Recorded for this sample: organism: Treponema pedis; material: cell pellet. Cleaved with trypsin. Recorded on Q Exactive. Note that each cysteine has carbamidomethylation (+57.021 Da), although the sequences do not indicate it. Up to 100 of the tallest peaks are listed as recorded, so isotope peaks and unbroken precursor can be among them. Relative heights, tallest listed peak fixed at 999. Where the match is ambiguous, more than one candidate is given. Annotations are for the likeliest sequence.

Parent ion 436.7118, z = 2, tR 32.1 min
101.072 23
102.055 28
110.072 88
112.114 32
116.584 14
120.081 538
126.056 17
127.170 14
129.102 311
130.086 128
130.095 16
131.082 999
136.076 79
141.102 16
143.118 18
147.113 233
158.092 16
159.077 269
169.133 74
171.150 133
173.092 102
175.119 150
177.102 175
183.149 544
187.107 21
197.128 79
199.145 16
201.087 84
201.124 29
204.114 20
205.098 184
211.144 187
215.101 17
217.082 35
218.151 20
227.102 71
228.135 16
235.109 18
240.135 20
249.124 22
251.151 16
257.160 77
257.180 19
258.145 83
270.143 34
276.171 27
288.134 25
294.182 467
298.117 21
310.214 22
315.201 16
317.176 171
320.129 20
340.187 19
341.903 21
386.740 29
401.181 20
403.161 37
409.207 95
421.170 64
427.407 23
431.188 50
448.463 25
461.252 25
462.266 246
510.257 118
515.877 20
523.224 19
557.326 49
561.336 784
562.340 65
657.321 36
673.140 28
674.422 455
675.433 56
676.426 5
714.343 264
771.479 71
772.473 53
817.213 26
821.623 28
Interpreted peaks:
m/z 120.081: immonium F
m/z 129.102: y(1)-H2O
m/z 130.086: y(1)-NH3
m/z 131.082: a(2)
m/z 147.113: y(1)
m/z 159.077: b(2)
m/z 276.171: y(2)-H2O
m/z 294.182: y(2)
m/z 409.207: y(3)
m/z 421.170: internal-GFTD
m/z 510.257: y(4)
m/z 657.321: y(5)
m/z 714.343: y(6)
Top candidate: SAGFTDFK
How sure: 0.99
Elemental formula: C40H57N9O13
Calculated mass: 871.4076 Da
Source protein: Diaminopimelate aminotransferase (TPE_0035, S5ZX09)
Precursor neutral mass: 871.409 Da
Probable co-eluting peptide: VPIVSTVR, charge 2, m/z 435.77; its peaks: y(1) 175.119, b(2) 197.128, b(3) 310.214, y(4) 462.266, y(5) 561.336, y(6) 674.422